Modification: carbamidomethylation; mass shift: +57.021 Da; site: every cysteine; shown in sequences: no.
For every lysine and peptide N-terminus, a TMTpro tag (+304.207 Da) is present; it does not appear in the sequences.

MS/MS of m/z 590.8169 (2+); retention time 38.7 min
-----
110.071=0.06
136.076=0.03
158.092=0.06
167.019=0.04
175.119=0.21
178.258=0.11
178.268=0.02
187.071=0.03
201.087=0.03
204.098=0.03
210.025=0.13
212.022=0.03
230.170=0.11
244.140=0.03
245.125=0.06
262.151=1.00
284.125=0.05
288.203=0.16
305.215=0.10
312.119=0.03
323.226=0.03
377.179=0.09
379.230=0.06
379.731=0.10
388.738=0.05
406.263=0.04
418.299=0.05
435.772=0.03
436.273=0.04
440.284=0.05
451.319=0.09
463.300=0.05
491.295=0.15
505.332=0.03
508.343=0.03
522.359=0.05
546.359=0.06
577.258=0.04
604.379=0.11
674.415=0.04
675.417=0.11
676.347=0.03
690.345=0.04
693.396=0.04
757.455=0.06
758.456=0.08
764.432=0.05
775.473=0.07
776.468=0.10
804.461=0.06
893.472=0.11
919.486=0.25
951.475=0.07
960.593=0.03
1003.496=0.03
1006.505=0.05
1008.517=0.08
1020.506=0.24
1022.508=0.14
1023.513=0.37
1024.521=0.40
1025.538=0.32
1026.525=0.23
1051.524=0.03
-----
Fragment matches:
| m/z | ion |
|---|---|
| 175.119 | y1 +R |
| 262.151 | y2 +S |
| 377.179 | y3 +D |
| 577.258 | y5 +AE |
| 690.345 | y6 +I |
| 491.295 | b1 +W |
| 604.379 | b2 +I |
| 675.417 | b3 +A |
| 804.461 | b4 +E |
| 919.486 | b5 +D |
| 158.092 | y1-NH3 |
| 244.140 | y2-H2O |
| 245.125 | y2-NH3 |
| 463.300 | a1 |
| 776.468 | a4 |
| 305.215 | tag ion |
Potential peptides:
  WIAEDSR (0.99)
Monoisotopic mass: 1179.6209 Da; Error: -1.4 ppm; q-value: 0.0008; Observed mass: 1179.619 Da; Order not fixed by the main ion series: none

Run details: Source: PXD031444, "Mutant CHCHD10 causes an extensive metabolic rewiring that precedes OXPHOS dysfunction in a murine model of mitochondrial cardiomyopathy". This sample is of Mus musculus origin. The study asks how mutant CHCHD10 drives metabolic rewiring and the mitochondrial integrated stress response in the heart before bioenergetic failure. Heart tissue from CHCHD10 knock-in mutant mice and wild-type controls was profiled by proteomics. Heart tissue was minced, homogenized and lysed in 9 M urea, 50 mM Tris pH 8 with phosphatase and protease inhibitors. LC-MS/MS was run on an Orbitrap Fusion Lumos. Sample conditions: material: heart. Cleavage enzyme: trypsin. Peptides were fragmented with HCD and the spectra were recorded on Orbitrap Fusion Lumos.